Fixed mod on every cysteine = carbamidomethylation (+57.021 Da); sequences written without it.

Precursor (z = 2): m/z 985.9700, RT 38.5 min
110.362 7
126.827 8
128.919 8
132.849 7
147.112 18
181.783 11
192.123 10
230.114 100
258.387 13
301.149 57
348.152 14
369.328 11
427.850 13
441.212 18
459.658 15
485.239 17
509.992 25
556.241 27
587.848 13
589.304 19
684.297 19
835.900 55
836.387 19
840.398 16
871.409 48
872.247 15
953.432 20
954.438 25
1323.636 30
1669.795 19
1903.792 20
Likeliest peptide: TQAPSYLQQNGVQN[+0.9840]YMK (very high)
Bonds covered: 10 of 16 | Protein: Cullin-5 (CUL5, Q93034) | Protein positions: 216-232 | Species: Homo sapiens | Neutral mass: 1969.925 Da
Fragment ions:
147.112  y1
441.212  y3
556.241  y4
684.297  y5
840.398  y7
954.438  y8
1323.636  y11
835.900  y14^2
871.409  y15^2
230.114  b2
301.149  b3
485.239  b5
348.152  internal PSY

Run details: This one is from Homo sapiens. Enzyme: trypsin. Fragment ions were generated by HCD.